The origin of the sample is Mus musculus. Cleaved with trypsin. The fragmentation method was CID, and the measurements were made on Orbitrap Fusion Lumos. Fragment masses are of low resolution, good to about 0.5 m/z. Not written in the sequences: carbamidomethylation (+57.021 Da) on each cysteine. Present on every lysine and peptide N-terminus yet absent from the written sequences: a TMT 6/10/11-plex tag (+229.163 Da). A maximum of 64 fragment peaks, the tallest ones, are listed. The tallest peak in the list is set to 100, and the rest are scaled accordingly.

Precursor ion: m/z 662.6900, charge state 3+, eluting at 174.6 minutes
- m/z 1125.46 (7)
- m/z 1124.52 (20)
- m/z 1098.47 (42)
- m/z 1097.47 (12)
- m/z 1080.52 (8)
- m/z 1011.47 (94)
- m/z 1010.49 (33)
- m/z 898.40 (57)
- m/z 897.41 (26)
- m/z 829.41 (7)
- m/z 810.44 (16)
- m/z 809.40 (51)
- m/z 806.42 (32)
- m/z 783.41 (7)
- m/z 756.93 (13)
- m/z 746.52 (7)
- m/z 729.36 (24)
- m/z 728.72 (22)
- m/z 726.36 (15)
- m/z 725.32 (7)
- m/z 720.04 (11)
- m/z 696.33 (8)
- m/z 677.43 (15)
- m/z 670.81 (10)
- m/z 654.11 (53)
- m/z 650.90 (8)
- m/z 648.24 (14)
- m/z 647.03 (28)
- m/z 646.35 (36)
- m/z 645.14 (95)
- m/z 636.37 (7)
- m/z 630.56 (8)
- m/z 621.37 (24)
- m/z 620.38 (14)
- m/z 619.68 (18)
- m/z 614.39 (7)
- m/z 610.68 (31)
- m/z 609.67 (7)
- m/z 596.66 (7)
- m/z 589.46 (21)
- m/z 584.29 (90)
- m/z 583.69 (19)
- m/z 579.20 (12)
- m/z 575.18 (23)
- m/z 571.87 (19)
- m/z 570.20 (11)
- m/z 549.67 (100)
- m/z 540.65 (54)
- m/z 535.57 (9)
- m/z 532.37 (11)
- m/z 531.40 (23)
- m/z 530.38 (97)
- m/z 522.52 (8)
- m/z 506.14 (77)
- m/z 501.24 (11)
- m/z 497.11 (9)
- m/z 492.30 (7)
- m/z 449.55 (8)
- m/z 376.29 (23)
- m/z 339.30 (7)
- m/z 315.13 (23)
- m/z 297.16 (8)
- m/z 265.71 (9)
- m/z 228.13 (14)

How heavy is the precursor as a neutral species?
A neutral mass of 1985.048 Da follows from (m/z − 1.00728) × 3.

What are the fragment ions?
y1 +K 376.29
y3 +PG 530.38
y3^2 265.71
y4 +F 677.43
y4^2 339.30
y7 +W[+31.9898]NA 1080.52
y7^2 540.65
y8^2 +P 589.46
b4 696.33
b5 +L 809.40
b7 +PW[+31.9898] 1124.52
b8^2 +N 619.68
b10^2 +AF 729.36
b3-18 579.20
b10-18^2 720.04
y3 13C 531.40
b5 13C 810.44
b7 13C 1125.46

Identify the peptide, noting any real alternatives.
M[+15.9949]YGVLPW[+31.9898]NAFPGK
Probability correct: 90%